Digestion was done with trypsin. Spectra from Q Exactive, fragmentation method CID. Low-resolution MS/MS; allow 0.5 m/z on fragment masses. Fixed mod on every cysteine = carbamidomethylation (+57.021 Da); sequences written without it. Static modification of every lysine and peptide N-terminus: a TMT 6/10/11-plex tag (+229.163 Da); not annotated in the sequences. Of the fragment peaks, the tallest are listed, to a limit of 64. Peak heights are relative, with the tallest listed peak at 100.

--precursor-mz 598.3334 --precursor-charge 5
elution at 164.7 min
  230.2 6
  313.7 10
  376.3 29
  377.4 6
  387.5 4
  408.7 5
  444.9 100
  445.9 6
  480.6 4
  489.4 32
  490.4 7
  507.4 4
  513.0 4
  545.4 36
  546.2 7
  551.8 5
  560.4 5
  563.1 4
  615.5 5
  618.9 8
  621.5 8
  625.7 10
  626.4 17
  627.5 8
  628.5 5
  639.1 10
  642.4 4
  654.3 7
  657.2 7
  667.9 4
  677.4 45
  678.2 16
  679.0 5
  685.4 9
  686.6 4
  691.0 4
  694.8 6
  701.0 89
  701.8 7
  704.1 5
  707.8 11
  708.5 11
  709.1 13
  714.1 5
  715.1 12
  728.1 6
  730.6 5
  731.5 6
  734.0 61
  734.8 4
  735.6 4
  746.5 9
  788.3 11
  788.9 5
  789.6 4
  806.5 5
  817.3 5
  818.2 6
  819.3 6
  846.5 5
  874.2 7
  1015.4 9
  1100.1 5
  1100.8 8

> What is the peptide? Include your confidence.
KGEDPFRTEDLPANLGYHLK
ID confidence: almost certain, 99%

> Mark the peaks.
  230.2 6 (unassigned)
  313.7 10 (y3(2+) or b2-H2O(2+))
  376.3 29 (y1)
  377.4 6 (y1 iso1)
  387.5 4 (unassigned)
  408.7 5 (unassigned)
  444.9 100 (b4(2+))
  445.9 6 (unassigned)
  480.6 4 (unassigned)
  489.4 32 (y2)
  490.4 7 (y2 iso1)
  507.4 4 (unassigned)
  513.0 4 (unassigned)
  545.4 36 (b10(3+))
  546.2 7 (unassigned)
  551.8 5 (unassigned)
  560.4 5 (unassigned)
  563.1 4 (unassigned)
  615.5 5 (unassigned)
  618.9 8 (unassigned)
  621.5 8 (y9(2+))
  625.7 10 (unassigned)
  626.4 17 (y3)
  627.5 8 (unassigned)
  628.5 5 (unassigned)
  639.1 10 (b13(3+))
  642.4 4 (unassigned)
  654.3 7 (unassigned)
  657.2 7 (unassigned)
  667.9 4 (unassigned)
  677.4 45 (b14(3+))
  678.2 16 (unassigned)
  679.0 5 (unassigned)
  685.4 9 (unassigned)
  686.6 4 (unassigned)
  691.0 4 (unassigned)
  694.8 6 (unassigned)
  701.0 89 (y16(3+))
  701.8 7 (unassigned)
  704.1 5 (unassigned)
  707.8 11 (unassigned)
  708.5 11 (unassigned)
  709.1 13 (unassigned)
  714.1 5 (unassigned)
  715.1 12 (b15(3+))
  728.1 6 (unassigned)
  730.6 5 (unassigned)
  731.5 6 (unassigned)
  734.0 61 (b16(3+))
  734.8 4 (unassigned)
  735.6 4 (unassigned)
  746.5 9 (unassigned)
  788.3 11 (b17(3+))
  788.9 5 (unassigned)
  789.6 4 (y4)
  806.5 5 (unassigned)
  817.3 5 (unassigned)
  818.2 6 (unassigned)
  819.3 6 (unassigned)
  846.5 5 (y5)
  874.2 7 (b11(2+))
  1015.4 9 (b14(2+))
  1100.1 5 (unassigned)
  1100.8 8 (unassigned)